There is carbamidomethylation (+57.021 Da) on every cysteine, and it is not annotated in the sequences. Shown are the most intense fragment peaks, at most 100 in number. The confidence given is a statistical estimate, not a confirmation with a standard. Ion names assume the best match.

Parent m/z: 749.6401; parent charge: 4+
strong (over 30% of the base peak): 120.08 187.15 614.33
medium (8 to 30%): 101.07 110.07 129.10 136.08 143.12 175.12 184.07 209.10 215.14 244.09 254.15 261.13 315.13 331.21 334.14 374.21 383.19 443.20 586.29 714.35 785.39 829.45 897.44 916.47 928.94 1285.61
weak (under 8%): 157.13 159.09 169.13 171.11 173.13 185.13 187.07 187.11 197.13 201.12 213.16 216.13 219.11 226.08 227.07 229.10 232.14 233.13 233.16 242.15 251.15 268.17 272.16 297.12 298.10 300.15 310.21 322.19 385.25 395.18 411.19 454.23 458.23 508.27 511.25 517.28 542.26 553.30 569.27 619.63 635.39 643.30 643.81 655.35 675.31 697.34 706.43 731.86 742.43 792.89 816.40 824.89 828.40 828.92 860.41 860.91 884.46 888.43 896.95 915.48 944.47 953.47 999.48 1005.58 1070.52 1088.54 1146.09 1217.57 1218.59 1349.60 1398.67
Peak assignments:
y1 +R 175.12
y2 +G 232.14
y3 +V 331.21
y5 +GE 517.28
y6 +P 614.33
y7 +K 742.43
y8 +S 829.45
y9 +D 944.47
y11 +GS 1088.54
y14 +GGM[Oxidation] 1349.60
y14++ 675.31
y15++ +L 731.86
y16++ +W 824.89
y17++ +A 860.41
y18++ +H 928.94
y18+++ 619.63
y23+++ 785.39
b2 +TL 215.14
b4 +QD 458.23
y11-H2O 1070.52
y12-H2O 1217.57
y14-CH4SO 1285.61
b2-H2O 197.13
b5-H2O 511.25
a2 187.15
internal-DAI 300.15
internal-QDA 315.13
internal-LHA 322.19
internal-PGEV 383.19
internal-IATV 385.25
internal-HAW 395.18
internal-LHAW 508.27
imm Q 101.07
imm H 110.07
imm W 159.09
y17++ iso1 860.91
Putative IDs:
- TLQDAIATVLLHAWLGGM[Oxidation]GSDSKPGEVGR - 99%
Modifications: oxidation on M18
Calculated monoisotopic mass: 2994.5233 Da
Share of listed intensity explained: 48%
From protein: Recombination hotspot-binding protein (tsn, Q1K6Z0)
Protein positions: 97-125
Organism: Neurospora crassa
Precursor neutral mass: 2994.531 Da

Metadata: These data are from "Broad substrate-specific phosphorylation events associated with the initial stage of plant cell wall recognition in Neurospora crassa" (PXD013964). Sample origin: Neurospora crassa. Sample conditions: strain: FGSC 2489; genotype: wild type; medium: Vogel's salts, pre-grown on 2% sucrose; treatment: D-galacturonic acid + L-rhamnose; dose: 1 mM each; time: 2 minute. For digestion, trypsin was used. Data were collected on Q Exactive.